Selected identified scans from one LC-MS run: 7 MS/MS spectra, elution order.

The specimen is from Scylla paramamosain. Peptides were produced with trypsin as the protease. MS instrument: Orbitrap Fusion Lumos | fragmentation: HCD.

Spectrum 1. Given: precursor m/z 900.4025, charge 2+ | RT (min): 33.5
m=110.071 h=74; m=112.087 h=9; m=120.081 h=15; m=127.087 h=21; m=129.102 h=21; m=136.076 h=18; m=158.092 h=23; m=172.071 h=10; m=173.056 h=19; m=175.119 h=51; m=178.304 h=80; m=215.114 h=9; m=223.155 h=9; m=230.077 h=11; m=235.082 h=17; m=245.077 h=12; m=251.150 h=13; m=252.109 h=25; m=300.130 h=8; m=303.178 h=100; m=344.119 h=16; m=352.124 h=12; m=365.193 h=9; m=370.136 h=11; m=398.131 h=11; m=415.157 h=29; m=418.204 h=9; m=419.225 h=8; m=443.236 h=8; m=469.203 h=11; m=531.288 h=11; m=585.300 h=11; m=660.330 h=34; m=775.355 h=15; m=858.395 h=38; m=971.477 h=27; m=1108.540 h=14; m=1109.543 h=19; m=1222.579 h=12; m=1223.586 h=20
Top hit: DGGNAVNHLM(+15.99)DELDAGR, 99%
Modified residues: oxidation on M10; Mass error: +0.0 ppm; Bond coverage: 10 of 16
Peak assignments:
m=110.071 h=74 (H immonium); m=112.087 h=9 (R-17 immonium); m=120.081 h=15 (unassigned); m=127.087 h=21 (unassigned); m=129.102 h=21 (unassigned); m=136.076 h=18 (unassigned); m=158.092 h=23 (y1-17); m=172.071 h=10 (int(GN)); m=173.056 h=19 (b2); m=175.119 h=51 (y1); m=178.304 h=80 (unassigned); m=215.114 h=9 (y2-17); m=223.155 h=9 (int(HL-28)); m=230.077 h=11 (b3); m=235.082 h=17 (unassigned); m=245.077 h=12 (int(DE)); m=251.150 h=13 (int(HL)); m=252.109 h=25 (int(NH)); m=300.130 h=8 (int(GGNA)); m=303.178 h=100 (y3); m=344.119 h=16 (b4); m=352.124 h=12 (unassigned); m=365.193 h=9 (int(NHL)); m=370.136 h=11 (unassigned); m=398.131 h=11 (b5-17); m=415.157 h=29 (b5); m=418.204 h=9 (y4); m=419.225 h=8 (unassigned); m=443.236 h=8 (unassigned); m=469.203 h=11 (unassigned); m=531.288 h=11 (y5); m=585.300 h=11 (unassigned); m=660.330 h=34 (y6); m=775.355 h=15 (y7); m=858.395 h=38 (y8-64); m=971.477 h=27 (y9-64); m=1108.540 h=14 (y10-64); m=1109.543 h=19 (y10-64 isotope); m=1222.579 h=12 (y11-64); m=1223.586 h=20 (unassigned)

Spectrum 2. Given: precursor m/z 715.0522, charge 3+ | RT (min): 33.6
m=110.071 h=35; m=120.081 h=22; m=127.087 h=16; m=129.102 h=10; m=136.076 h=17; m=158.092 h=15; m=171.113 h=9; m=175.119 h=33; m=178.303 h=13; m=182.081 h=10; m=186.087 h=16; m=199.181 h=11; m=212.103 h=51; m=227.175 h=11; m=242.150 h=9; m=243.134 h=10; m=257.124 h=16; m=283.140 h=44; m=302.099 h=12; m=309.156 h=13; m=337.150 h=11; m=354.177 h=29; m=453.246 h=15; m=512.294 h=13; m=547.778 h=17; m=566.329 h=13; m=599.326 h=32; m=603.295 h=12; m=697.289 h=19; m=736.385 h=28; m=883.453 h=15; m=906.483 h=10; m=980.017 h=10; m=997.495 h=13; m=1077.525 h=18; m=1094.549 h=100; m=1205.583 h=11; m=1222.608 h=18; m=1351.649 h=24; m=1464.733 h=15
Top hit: IPNAAVLLEQPNFHSHTVR, 99%
Modified residues: none; Mass error: +0.6 ppm; Bond coverage: 11 of 18
Peak assignments:
m=110.071 h=35 (H immonium); m=120.081 h=22 (F immonium); m=127.087 h=16 (unassigned); m=129.102 h=10 (unassigned); m=136.076 h=17 (unassigned); m=158.092 h=15 (y1-17); m=171.113 h=9 (int(AV)); m=175.119 h=33 (y1); m=178.303 h=13 (unassigned); m=182.081 h=10 (unassigned); m=186.087 h=16 (int(NA)); m=199.181 h=11 (int(LL-28)); m=212.103 h=51 (int(PN)); m=227.175 h=11 (int(LL)); m=242.150 h=9 (int(AAV)); m=243.134 h=10 (int(LE)); m=257.124 h=16 (int(NAA)); m=283.140 h=44 (int(PNA)); m=302.099 h=12 (unassigned); m=309.156 h=13 (unassigned); m=337.150 h=11 (unassigned); m=354.177 h=29 (int(PNAA)); m=453.246 h=15 (int(PNAAV)); m=512.294 h=13 (y4); m=547.778 h=17 (y9^2); m=566.329 h=13 (b6); m=599.326 h=32 (y5); m=603.295 h=12 (y10-17^2); m=697.289 h=19 (unassigned); m=736.385 h=28 (y6); m=883.453 h=15 (y7); m=906.483 h=10 (unassigned); m=980.017 h=10 (unassigned); m=997.495 h=13 (y8); m=1077.525 h=18 (y9-17); m=1094.549 h=100 (y9); m=1205.583 h=11 (y10-17); m=1222.608 h=18 (y10); m=1351.649 h=24 (y11); m=1464.733 h=15 (y12)

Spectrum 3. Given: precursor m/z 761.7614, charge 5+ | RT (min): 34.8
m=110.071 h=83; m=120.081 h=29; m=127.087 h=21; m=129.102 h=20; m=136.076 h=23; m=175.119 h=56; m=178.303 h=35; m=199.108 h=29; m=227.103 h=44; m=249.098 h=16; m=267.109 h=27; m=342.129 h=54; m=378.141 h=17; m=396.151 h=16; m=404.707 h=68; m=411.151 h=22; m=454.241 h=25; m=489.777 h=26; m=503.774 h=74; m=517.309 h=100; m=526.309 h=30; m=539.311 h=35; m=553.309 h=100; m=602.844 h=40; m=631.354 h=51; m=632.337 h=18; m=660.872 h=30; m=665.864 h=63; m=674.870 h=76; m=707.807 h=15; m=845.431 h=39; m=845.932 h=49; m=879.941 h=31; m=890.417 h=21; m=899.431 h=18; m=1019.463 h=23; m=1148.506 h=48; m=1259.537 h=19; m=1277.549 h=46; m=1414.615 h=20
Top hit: RPGRPEDVVVVGSPEDSVVSAEEHEEEEEDGSVVR, 90%
Modified residues: none; Mass error: -0.4 ppm; Bond coverage: 16 of 34
Peak assignments:
m=110.071 h=83 (H immonium); m=120.081 h=29 (unassigned); m=127.087 h=21 (unassigned); m=129.102 h=20 (unassigned); m=136.076 h=23 (unassigned); m=175.119 h=56 (y1); m=178.303 h=35 (unassigned); m=199.108 h=29 (int(PE-28)); m=227.103 h=44 (int(PE)); m=249.098 h=16 (int(EH-18)); m=267.109 h=27 (int(EH)); m=342.129 h=54 (int(PED)); m=378.141 h=17 (int(EEH-18)); m=396.151 h=16 (int(EEH)); m=404.707 h=68 (b7^2); m=411.151 h=22 (unassigned); m=454.241 h=25 (b8^2); m=489.777 h=26 (unassigned); m=503.774 h=74 (b9^2); m=517.309 h=100 (y5); m=526.309 h=30 (unassigned); m=539.311 h=35 (unassigned); m=553.309 h=100 (b10^2); m=602.844 h=40 (b11^2); m=631.354 h=51 (b12^2); m=632.337 h=18 (y6); m=660.872 h=30 (unassigned); m=665.864 h=63 (b13-18^2); m=674.870 h=76 (b13^2); m=707.807 h=15 (y12^2); m=845.431 h=39 (b16^2); m=845.932 h=49 (b16^2 isotope); m=879.941 h=31 (b17-18^2); m=890.417 h=21 (y8); m=899.431 h=18 (unassigned); m=1019.463 h=23 (y9); m=1148.506 h=48 (y10); m=1259.537 h=19 (y11-18); m=1277.549 h=46 (y11); m=1414.615 h=20 (y12)

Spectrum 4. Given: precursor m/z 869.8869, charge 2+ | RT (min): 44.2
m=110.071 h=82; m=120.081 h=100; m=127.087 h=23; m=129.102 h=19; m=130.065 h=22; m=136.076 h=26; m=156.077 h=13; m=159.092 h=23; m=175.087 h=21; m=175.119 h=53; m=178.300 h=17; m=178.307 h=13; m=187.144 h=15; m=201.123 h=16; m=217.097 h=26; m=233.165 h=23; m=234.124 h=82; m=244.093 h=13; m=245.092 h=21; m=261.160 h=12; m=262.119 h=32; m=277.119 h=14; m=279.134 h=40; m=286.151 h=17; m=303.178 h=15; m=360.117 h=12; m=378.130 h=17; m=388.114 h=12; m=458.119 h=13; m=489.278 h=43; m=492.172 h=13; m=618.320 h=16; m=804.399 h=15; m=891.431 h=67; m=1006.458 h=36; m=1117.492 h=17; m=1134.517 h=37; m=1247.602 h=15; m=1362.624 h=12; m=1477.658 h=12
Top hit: NFDDIQDSWESVQR, 99%
Modified residues: none; Mass error: -0.1 ppm; Bond coverage: 11 of 13
Peak assignments:
m=110.071 h=82 (unassigned); m=120.081 h=100 (F immonium); m=127.087 h=23 (unassigned); m=129.102 h=19 (unassigned); m=130.065 h=22 (unassigned); m=136.076 h=26 (unassigned); m=156.077 h=13 (unassigned); m=159.092 h=23 (W immonium); m=175.087 h=21 (unassigned); m=175.119 h=53 (y1); m=178.300 h=17 (unassigned); m=178.307 h=13 (unassigned); m=187.144 h=15 (unassigned); m=201.123 h=16 (unassigned); m=217.097 h=26 (unassigned); m=233.165 h=23 (unassigned); m=234.124 h=82 (a2); m=244.093 h=13 (int(QD)); m=245.092 h=21 (b2-17); m=261.160 h=12 (unassigned); m=262.119 h=32 (b2); m=277.119 h=14 (unassigned); m=279.134 h=40 (unassigned); m=286.151 h=17 (y2-17); m=303.178 h=15 (y2); m=360.117 h=12 (b3-17); m=378.130 h=17 (int(FDD)); m=388.114 h=12 (unassigned); m=458.119 h=13 (unassigned); m=489.278 h=43 (y4); m=492.172 h=13 (b4); m=618.320 h=16 (y5); m=804.399 h=15 (y6); m=891.431 h=67 (y7); m=1006.458 h=36 (y8); m=1117.492 h=17 (y9-17); m=1134.517 h=37 (y9); m=1247.602 h=15 (y10); m=1362.624 h=12 (y11); m=1477.658 h=12 (y12)

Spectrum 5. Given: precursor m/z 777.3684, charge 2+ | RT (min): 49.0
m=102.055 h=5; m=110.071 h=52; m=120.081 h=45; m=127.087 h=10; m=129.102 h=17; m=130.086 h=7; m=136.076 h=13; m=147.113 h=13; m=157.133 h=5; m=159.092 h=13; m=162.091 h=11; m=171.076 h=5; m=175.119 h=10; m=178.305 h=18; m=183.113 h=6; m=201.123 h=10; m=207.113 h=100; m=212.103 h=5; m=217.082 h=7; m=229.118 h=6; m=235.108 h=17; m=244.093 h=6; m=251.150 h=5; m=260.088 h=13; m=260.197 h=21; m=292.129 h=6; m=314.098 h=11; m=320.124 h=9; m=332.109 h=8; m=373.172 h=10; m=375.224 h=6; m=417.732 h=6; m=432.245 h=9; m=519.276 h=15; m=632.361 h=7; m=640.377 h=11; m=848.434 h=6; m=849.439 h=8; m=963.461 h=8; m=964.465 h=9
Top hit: SFGDALDSELSGDLK, 99%
Modified residues: none; Mass error: -2.2 ppm; Bond coverage: 10 of 14
Peak assignments:
m=102.055 h=5 (E immonium); m=110.071 h=52 (unassigned); m=120.081 h=45 (F immonium); m=127.087 h=10 (unassigned); m=129.102 h=17 (y1-18); m=130.086 h=7 (y1-17); m=136.076 h=13 (unassigned); m=147.113 h=13 (y1); m=157.133 h=5 (unassigned); m=159.092 h=13 (unassigned); m=162.091 h=11 (unassigned); m=171.076 h=5 (unassigned); m=175.119 h=10 (unassigned); m=178.305 h=18 (unassigned); m=183.113 h=6 (int(LS-18)); m=201.123 h=10 (int(LS)); m=207.113 h=100 (a2); m=212.103 h=5 (unassigned); m=217.082 h=7 (int(SE)); m=229.118 h=6 (int(LD)); m=235.108 h=17 (b2); m=244.093 h=6 (int(GDA)); m=251.150 h=5 (unassigned); m=260.088 h=13 (int(SGD)); m=260.197 h=21 (y2); m=292.129 h=6 (b3); m=314.098 h=11 (int(DSE-18)); m=320.124 h=9 (int(FGD)); m=332.109 h=8 (int(DSE)); m=373.172 h=10 (int(LSGD)); m=375.224 h=6 (y3); m=417.732 h=6 (unassigned); m=432.245 h=9 (y4); m=519.276 h=15 (y5); m=632.361 h=7 (y6); m=640.377 h=11 (unassigned); m=848.434 h=6 (y8); m=849.439 h=8 (unassigned); m=963.461 h=8 (y9); m=964.465 h=9 (y9 isotope)

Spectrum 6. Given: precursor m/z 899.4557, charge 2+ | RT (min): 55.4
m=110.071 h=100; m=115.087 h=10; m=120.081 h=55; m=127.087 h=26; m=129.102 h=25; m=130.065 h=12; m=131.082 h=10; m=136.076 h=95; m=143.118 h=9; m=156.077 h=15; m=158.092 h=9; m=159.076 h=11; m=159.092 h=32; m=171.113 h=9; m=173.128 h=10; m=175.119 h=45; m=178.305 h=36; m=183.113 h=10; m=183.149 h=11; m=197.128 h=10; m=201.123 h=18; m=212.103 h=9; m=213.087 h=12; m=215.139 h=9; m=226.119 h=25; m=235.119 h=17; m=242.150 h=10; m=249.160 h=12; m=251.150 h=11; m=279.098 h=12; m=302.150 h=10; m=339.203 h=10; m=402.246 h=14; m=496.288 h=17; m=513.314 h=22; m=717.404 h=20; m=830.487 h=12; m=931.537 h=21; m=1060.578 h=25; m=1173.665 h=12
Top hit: SAYDSTIETLGFPQIR, 99%
Modified residues: none; Mass error: +1.3 ppm; Bond coverage: 8 of 15
Peak assignments:
m=110.071 h=100 (unassigned); m=115.087 h=10 (unassigned); m=120.081 h=55 (F immonium); m=127.087 h=26 (unassigned); m=129.102 h=25 (unassigned); m=130.065 h=12 (unassigned); m=131.082 h=10 (a2); m=136.076 h=95 (Y immonium); m=143.118 h=9 (int(LG-28)); m=156.077 h=15 (unassigned); m=158.092 h=9 (y1-17); m=159.076 h=11 (b2); m=159.092 h=32 (unassigned); m=171.113 h=9 (int(LG)); m=173.128 h=10 (unassigned); m=175.119 h=45 (y1); m=178.305 h=36 (unassigned); m=183.113 h=10 (unassigned); m=183.149 h=11 (unassigned); m=197.128 h=10 (int(TI-18)); m=201.123 h=18 (unassigned); m=212.103 h=9 (unassigned); m=213.087 h=12 (unassigned); m=215.139 h=9 (int(TI)); m=226.119 h=25 (int(PQ)); m=235.119 h=17 (unassigned); m=242.150 h=10 (int(QI)); m=249.160 h=12 (unassigned); m=251.150 h=11 (unassigned); m=279.098 h=12 (int(YD)); m=302.150 h=10 (int(GFP)); m=339.203 h=10 (int(PQI)); m=402.246 h=14 (unassigned); m=496.288 h=17 (y4-17); m=513.314 h=22 (y4); m=717.404 h=20 (y6); m=830.487 h=12 (y7); m=931.537 h=21 (y8); m=1060.578 h=25 (y9); m=1173.665 h=12 (y10)

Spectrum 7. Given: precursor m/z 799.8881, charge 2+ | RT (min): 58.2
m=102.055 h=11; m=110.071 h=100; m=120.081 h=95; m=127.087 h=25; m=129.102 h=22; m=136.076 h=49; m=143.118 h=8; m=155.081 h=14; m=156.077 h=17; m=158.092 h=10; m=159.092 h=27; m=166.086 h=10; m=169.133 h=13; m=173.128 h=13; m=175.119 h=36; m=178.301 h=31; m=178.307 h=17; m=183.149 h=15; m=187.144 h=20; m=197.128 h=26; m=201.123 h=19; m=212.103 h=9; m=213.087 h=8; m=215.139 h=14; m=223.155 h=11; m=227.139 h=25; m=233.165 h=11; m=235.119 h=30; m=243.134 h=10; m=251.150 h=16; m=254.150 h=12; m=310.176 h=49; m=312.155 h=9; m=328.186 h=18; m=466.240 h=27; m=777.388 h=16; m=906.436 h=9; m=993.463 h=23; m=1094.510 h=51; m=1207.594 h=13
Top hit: (+42.01)-ALTITSELM(+15.99)DQYR, 90%
Modified residues: acetylation on the N-terminus and oxidation on M9; Mass error: -2.6 ppm; Bond coverage: 4 of 12
Peak assignments:
m=102.055 h=11 (E immonium); m=110.071 h=100 (unassigned); m=120.081 h=95 (unassigned); m=127.087 h=25 (unassigned); m=129.102 h=22 (unassigned); m=136.076 h=49 (Y immonium); m=143.118 h=8 (unassigned); m=155.081 h=14 (unassigned); m=156.077 h=17 (unassigned); m=158.092 h=10 (y1-17); m=159.092 h=27 (unassigned); m=166.086 h=10 (unassigned); m=169.133 h=13 (unassigned); m=173.128 h=13 (unassigned); m=175.119 h=36 (y1); m=178.301 h=31 (unassigned); m=178.307 h=17 (unassigned); m=183.149 h=15 (unassigned); m=187.144 h=20 (unassigned); m=197.128 h=26 (unassigned); m=201.123 h=19 (unassigned); m=212.103 h=9 (unassigned); m=213.087 h=8 (unassigned); m=215.139 h=14 (unassigned); m=223.155 h=11 (unassigned); m=227.139 h=25 (b2); m=233.165 h=11 (unassigned); m=235.119 h=30 (unassigned); m=243.134 h=10 (unassigned); m=251.150 h=16 (unassigned); m=254.150 h=12 (unassigned); m=310.176 h=49 (b3-18); m=312.155 h=9 (unassigned); m=328.186 h=18 (b3); m=466.240 h=27 (y3); m=777.388 h=16 (y6-64); m=906.436 h=9 (y7-64); m=993.463 h=23 (y8-64); m=1094.510 h=51 (y9-64); m=1207.594 h=13 (y10-64)